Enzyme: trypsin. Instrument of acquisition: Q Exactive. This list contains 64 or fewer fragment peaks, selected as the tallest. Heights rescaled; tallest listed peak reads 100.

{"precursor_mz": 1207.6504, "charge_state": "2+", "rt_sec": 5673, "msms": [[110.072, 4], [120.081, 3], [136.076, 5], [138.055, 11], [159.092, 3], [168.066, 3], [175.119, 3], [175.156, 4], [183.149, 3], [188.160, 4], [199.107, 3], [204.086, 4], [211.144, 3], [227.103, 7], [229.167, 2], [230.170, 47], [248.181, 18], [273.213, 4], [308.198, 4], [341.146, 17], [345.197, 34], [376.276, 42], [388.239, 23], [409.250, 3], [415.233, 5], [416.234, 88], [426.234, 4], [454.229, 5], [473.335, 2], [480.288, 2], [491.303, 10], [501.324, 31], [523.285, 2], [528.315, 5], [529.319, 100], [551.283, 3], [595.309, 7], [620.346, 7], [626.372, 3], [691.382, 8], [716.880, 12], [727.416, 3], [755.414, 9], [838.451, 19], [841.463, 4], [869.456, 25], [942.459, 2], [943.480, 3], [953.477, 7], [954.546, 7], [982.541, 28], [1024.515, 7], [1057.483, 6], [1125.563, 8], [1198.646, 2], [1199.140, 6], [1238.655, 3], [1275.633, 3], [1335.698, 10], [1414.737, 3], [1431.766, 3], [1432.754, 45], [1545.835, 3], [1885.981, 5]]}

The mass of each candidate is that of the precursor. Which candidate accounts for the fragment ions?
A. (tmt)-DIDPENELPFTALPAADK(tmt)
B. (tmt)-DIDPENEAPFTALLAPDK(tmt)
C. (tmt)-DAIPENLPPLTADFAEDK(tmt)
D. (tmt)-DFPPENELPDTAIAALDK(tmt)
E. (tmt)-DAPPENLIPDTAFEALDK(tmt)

C - (tmt)-DAIPENLPPLTADFAEDK(tmt). Matches (b and y ions) = 3 for A, 3 for B, 21 for C, 3 for D and 7 for E.

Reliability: 99%
Peak labels:
120.081 → imm(F)
183.149 → int. IP-CO
199.107 → int. PE-CO
211.144 → int. IP
227.103 → int. PE
230.170 → whole tag
308.198 → int. LPP
341.146 → int. PEN
345.197 → b1
376.276 → y1
388.239 → a2
416.234 → b2
454.229 → int. IPEN
491.303 → y2
501.324 → a3
529.319 → b3
551.283 → int. PENLP
595.309 → int. PPLTAD
620.346 → y3
626.372 → b4
691.382 → y4
716.880 → y11^2+
727.416 → a5
755.414 → b5
838.451 → y5
841.463 → a6
869.456 → b6
953.477 → y6
954.546 → a7
982.541 → b7
1024.515 → y7
1125.563 → y8
1198.646 → parent-H2O^2+
1199.140 → parent-NH3^2+
1238.655 → y9
1335.698 → y10
1414.737 → y11-H2O
1432.754 → y11
1545.835 → y12
1885.981 → y15